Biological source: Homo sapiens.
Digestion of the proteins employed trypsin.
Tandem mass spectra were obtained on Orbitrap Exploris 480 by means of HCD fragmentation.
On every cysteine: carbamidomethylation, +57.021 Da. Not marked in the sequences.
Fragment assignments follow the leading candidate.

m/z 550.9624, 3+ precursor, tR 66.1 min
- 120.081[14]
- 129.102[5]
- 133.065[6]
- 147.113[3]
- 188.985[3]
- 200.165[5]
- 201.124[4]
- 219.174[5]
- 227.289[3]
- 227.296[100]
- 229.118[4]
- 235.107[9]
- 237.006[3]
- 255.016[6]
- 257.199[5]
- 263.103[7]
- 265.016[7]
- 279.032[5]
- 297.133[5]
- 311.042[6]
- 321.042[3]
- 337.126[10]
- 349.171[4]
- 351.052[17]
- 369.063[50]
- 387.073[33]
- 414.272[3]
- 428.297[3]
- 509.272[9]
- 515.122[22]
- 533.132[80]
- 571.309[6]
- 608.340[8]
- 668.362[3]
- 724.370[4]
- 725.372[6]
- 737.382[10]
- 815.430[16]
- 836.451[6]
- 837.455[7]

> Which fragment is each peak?
120.081 (imm. F); 129.102 (y1-H2O); 147.113 (y1); 509.272 (y5); 571.309 (b5); 608.340 (y6); 668.362 (b6); 724.370 (b13(2+)); 737.382 (y7); 815.430 (b7); 836.451 (y8)

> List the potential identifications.
KN(deam)LVDPFVEVSFAGK
Conf.: 95%

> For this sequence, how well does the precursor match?
m/z calculated: 550.9628. Resulting error: -0.7 ppm.